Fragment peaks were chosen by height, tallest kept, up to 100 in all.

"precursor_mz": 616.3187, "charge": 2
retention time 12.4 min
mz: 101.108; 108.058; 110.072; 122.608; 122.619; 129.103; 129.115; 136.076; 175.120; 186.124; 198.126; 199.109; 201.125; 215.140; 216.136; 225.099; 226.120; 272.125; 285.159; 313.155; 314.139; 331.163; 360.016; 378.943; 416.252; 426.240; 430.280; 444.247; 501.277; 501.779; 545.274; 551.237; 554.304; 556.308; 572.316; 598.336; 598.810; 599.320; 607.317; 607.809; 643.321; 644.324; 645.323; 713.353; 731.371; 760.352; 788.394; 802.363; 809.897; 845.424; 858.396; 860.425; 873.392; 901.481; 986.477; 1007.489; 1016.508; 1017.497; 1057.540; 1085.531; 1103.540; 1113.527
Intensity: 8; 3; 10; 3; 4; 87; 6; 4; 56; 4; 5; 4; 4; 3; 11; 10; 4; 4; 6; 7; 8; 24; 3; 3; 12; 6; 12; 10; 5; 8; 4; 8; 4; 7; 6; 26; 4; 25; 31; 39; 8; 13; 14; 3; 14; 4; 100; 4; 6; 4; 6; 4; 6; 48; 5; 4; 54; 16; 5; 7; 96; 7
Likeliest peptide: KSDIGDGEALAR
Match confidence: 0.99
Modifications: none; Chemical formula: C50H86N16O20; Calculated mass: 1230.6204 Da; Precursor mass error: +2.0 ppm; Share of listed intensity explained: 68%; Bonds covered: 9 of 11; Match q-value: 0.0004
Fragment assignments:
101.108 → a1
129.115 → immonium R
175.120 → y1
198.126 → b2-H2O
199.109 → b2-NH3
216.136 → b2
313.155 → b3-H2O
314.139 → b3-NH3
331.163 → b3
416.252 → a4
426.240 → b4-H2O
430.280 → y4
444.247 → b4
598.336 → y6-H2O
599.320 → y6-NH3
607.317 → precursor-H2O^2+
607.809 → precursor-NH3^2+
731.371 → y7
788.394 → y8
802.363 → b8
873.392 → b9
901.481 → y9
986.477 → b10
1016.508 → y10
1085.531 → y11-H2O
1103.540 → y11

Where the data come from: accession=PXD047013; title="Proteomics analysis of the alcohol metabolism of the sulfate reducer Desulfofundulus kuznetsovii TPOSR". The origin of the sample is Desulfofundulus sp. TPOSR. Experimental condition: strain: TPOSR (DSM 110707); genome: GCF_011393055.1; material: cells; treatment: methanol (20 mM) as electron donor; time: mid-exponential phase. Peptides were generated by digestion with trypsin. Fragmentation by HCD; spectra measured on Orbitrap Exploris 480.